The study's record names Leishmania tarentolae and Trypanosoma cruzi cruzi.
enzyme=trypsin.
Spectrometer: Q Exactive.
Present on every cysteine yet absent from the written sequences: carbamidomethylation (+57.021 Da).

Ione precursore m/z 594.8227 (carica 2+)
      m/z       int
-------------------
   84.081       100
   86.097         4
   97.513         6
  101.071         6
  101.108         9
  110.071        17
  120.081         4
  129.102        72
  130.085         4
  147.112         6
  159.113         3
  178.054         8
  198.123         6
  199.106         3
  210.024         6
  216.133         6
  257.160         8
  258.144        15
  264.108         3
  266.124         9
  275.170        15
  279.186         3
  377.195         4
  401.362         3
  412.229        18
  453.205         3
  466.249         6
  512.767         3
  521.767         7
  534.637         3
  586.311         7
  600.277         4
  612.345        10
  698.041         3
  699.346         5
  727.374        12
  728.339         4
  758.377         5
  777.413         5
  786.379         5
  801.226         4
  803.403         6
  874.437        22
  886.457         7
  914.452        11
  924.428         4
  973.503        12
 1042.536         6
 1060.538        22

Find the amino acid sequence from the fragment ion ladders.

The precursor, m/z 594.8227 with charge state 2+, has neutral mass 1187.631 Da.

y series | from C-terminus | start H2O + H+ (19.018):
y1 147.112: +128.094 = K
y2 275.170: +128.058 = Q
y3 412.229: +137.059 = H
y5 612.345: +200.116 = maybe L/I + S, or T + V; order not shown
y6 727.374: +115.029 = D
y7 874.437: +147.063 = F
y8 973.503: +99.066 = V
y9 1060.538: +87.035 = S
What is left from the last y ion to MH+: 128.10 = K

Starting from a proton (1.007), the b series reads from the N-terminus:
b2 216.133: +215.126 = maybe K + S; order not shown
b ion 777.413: +561.280 = an unresolved gap
b ion 1042.536: +265.123 = maybe H + Q; order not shown
From: last b ion; to: whole peptide (MH+ - H2O); difference: 128.09 = K

These singly charged ions give only part of the sequence: KSVFD[gap 200.116]HQK.

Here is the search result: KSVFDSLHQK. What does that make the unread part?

Gap 200.116 -> SL (200.116)
Its calculated mass is 1187.630 Da, and the precursor gives 1187.631.

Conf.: almost certain, 99%
Explained peaks: 84.08 = Imm-K-NH3; 129.10 = y1-H2O; 874.44 = y7; 1060.54 = y9; 412.23 = y3; 110.07 = Imm-H; 258.14 = y2-NH3; 275.17 = y2; 973.50 = y8; 727.37 = y6; 612.35 = y5; 266.12 = internal HQ; 101.11 = a1; 257.16 = y2-H2O; 521.77 = b9^2+; 586.31 = precursor-NH3^2+; 216.13 = b2; 147.11 = y1; 198.12 = b2-H2O; 1042.54 = b9; 101.07 = Imm-Q; 777.41 = b7; 120.08 = Imm-F; 86.10 = Imm-L/I; 130.09 = y1-NH3; 512.77 = b9-H2O^2+; 453.21 = internal DSLH; 199.11 = b2-NH3